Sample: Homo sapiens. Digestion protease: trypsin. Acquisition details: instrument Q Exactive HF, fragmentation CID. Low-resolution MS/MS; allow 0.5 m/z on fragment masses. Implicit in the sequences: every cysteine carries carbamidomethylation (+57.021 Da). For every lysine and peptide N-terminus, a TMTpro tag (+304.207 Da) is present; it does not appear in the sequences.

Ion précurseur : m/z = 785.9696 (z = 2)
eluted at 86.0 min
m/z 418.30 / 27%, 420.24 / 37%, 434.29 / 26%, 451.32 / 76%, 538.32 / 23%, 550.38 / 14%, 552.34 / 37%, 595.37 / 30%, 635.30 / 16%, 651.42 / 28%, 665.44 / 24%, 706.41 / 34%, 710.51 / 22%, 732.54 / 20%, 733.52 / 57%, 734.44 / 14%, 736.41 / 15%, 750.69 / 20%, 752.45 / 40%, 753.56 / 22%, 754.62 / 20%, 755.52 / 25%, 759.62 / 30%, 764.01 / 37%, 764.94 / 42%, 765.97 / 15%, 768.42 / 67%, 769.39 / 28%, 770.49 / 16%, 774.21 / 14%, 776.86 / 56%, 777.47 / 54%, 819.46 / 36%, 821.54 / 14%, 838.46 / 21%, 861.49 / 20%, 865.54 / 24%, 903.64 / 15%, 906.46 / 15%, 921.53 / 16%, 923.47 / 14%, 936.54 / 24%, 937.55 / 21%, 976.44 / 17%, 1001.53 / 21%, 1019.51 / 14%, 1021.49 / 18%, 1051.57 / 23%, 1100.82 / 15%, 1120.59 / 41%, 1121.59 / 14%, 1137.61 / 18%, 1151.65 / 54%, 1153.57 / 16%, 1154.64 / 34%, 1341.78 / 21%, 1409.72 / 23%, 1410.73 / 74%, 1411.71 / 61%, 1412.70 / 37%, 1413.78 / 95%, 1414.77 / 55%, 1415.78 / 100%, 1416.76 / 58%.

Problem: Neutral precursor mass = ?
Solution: 1569.925 Da, i.e. (m/z − 1.00728) × 2.

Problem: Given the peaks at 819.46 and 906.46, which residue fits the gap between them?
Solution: Gap 87.00: serine (S), residue mass 87.03.

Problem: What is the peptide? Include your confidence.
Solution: DSQALSLTK
Probability correct: 99%

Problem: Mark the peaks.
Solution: b1 420.24; y1-NH3 434.29; y1 451.32; y2 552.34; b3 635.30; y3 665.44; b4 706.41; y4 752.45; y4 isotope 753.56; precursor-H2O^2+ 776.86; b5 819.46; y5 865.54; b6 906.46; y6 936.54; b7-H2O 1001.53; b7 1019.51; b8 1120.59; b8 isotope 1121.59; y8 1151.65

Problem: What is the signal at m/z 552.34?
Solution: The identity of the m/z 552.34 peak is y2: the last 2 residues (TK), charge 1+.

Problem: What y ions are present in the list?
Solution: y1, y2, y3, y4, y5, y6 and y8.